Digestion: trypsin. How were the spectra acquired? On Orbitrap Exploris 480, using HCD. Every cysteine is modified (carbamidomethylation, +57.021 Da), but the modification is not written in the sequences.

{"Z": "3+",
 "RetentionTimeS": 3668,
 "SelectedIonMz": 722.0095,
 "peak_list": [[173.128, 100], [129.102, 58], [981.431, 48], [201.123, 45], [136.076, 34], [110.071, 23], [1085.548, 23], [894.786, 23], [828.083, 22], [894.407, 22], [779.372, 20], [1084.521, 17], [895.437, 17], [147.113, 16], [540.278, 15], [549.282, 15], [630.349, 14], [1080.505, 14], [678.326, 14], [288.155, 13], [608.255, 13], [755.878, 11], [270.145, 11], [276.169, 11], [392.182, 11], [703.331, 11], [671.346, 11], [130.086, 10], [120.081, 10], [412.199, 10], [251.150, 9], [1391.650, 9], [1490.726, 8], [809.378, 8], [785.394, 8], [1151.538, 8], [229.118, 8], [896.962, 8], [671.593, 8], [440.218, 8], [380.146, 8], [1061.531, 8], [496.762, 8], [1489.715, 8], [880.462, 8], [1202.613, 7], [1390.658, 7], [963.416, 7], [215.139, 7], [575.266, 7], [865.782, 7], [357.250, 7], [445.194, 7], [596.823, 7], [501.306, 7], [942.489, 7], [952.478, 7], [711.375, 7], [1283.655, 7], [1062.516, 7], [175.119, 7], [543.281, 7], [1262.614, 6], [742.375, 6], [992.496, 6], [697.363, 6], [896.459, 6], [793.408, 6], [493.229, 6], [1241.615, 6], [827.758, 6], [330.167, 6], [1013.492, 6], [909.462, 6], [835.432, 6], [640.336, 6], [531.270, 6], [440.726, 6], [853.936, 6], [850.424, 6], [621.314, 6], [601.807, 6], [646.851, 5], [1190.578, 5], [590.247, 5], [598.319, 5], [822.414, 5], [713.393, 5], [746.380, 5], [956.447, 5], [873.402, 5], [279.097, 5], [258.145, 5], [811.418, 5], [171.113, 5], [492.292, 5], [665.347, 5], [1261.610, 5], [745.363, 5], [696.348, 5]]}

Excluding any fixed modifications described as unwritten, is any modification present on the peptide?
Nope.

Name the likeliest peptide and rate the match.
1) FKPWQYYAVSDTECLTR (99%)

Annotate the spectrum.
[(120.081, "imm F"), (136.076, "imm Y"), (175.119, "y1"), (258.145, "int(AVS)"), (276.169, "b2"), (412.199, "int(PWQ)"), (531.270, "y4-H2O"), (549.282, "y4"), (575.266, "int(PWQY)"), (678.326, "y5"), (779.372, "y6"), (850.424, "b6"), (894.407, "y7"), (963.416, "y8-H2O"), (981.431, "y8"), (1013.492, "b7"), (1080.505, "y9"), (1084.521, "b8"), (1151.538, "y10")]

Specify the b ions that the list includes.
b2, b6, b7 and b8.

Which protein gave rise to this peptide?
Laminin subunit alpha-1 (Lama1, P19137), residues 153 to 169.